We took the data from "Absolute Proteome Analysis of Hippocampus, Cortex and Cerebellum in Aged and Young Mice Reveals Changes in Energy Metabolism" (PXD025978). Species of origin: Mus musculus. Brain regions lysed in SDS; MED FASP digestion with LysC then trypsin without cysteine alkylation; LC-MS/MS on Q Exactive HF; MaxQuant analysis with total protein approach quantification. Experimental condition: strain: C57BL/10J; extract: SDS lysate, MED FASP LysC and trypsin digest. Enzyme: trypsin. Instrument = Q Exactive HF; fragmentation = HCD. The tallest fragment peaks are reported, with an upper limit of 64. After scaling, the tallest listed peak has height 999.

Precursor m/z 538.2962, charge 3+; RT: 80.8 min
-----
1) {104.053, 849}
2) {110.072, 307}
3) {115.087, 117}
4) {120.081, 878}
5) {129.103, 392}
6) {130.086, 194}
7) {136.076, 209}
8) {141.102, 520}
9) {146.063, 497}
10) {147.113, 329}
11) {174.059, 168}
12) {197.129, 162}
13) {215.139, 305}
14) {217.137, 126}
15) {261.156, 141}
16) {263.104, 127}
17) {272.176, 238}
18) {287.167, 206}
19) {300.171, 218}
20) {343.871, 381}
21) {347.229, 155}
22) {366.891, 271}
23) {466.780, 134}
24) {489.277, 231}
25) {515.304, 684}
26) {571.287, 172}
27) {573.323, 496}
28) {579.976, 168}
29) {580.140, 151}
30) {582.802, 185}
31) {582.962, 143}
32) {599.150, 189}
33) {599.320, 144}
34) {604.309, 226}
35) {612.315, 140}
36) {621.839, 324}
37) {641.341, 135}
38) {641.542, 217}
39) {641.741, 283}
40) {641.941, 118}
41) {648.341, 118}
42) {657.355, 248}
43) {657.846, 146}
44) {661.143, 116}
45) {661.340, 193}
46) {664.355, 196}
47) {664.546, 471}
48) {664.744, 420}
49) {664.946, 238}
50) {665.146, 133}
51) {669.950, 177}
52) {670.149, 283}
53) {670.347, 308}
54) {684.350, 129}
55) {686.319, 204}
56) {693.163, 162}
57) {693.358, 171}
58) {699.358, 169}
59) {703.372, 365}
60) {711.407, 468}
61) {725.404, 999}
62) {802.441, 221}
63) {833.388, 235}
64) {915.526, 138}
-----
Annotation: [(147.113, "y1+ +K"), (489.277, "y4+ +GER"), (604.309, "y5+ +N(+0.98)"), (703.372, "y6+ +V"), (802.441, "y7+ +V"), (915.526, "y8+ +L"), (621.839, "y11++ +PTE"), (657.355, "y12++ +A"), (300.171, "b2+ +LW"), (129.103, "y1-H2O+"), (130.086, "y1-NH3+"), (272.176, "a2+")]
Proposed sequence: LWAPTELVVN(+0.98)GERK
P(correct): 0.99
Next best: -
Molecular formula: C73H117N19O22 | Calculated mass: 1611.8621 Da | Cleavages seen: 8 of 13 | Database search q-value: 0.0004 | Precursor neutral mass: 1611.867 Da | Order not shown by the fragments: L1-W2, P4-E6, G11-R13